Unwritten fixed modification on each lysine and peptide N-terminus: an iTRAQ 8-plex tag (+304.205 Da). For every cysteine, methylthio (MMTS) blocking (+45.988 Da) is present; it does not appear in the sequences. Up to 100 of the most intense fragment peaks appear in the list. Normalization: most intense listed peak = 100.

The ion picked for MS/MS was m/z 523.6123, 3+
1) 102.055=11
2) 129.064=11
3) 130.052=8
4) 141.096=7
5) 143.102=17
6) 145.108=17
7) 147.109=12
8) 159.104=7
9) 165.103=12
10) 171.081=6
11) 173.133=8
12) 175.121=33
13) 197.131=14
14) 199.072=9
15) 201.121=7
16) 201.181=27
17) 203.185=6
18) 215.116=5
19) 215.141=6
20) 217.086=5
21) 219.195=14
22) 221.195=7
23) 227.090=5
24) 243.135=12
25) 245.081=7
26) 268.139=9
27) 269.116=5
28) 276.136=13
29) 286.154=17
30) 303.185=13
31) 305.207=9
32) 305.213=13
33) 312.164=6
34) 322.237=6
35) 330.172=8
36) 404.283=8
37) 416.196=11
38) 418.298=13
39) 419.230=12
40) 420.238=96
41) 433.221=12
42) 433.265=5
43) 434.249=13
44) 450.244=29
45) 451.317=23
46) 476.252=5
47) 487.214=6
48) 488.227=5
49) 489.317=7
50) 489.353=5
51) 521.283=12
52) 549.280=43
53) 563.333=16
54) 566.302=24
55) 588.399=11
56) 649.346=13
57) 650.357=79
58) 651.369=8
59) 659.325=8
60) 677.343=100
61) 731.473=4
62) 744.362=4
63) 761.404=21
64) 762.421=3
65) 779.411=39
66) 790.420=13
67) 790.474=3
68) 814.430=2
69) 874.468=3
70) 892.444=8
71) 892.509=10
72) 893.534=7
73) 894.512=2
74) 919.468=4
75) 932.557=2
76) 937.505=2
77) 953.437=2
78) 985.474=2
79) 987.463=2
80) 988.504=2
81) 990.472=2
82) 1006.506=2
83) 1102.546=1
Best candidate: DEQLESLFQR
Confidence in the match: 99%
Also possible: nothing close
Modified residues: only the fixed ones
Elemental formula: C61[13C]7H109N18[15N]O23
Calculated mass: 1567.8149 Da
Mass error: +0.1 ppm
Bond coverage: 8 of 9
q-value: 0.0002
From protein: Eukaryotic translation initiation factor 2 subunit 1 (EIF2S1, P05198)
Residues: 124-133
Taxon: Homo sapiens
Residues the ladder does not order: F8-Q9
Peak labels: 175.121 (y1), 450.244 (y3), 563.333 (y4), 650.357 (y5), 779.411 (y6), 420.238 (b1), 549.280 (b2), 677.343 (b3), 790.420 (b4), 919.468 (b5), 1006.506 (b6), 286.154 (y2-NH3), 433.221 (y3-NH3), 761.404 (y6-H2O), 874.468 (y7-H2O), 566.302 (y9-H2O 2+), 659.325 (b3-H2O), 988.504 (b6-H2O), 1102.546 (b7-NH3), 521.283 (a2), 649.346 (a3), 215.141 (internal LE-CO), 243.135 (internal LE), 276.136 (internal FQ), 476.252 (internal SLFQ), 102.055 (immonium E), 305.213 (intact tag)

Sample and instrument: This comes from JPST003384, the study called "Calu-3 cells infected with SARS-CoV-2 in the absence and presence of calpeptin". Sampled organism(s): Homo sapiens. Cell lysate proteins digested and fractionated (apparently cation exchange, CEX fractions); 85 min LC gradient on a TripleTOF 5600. Sample details: strain: Calu-3; material: cells. The digest was prepared with trypsin. Instrument for these spectra: TripleTOF 5600.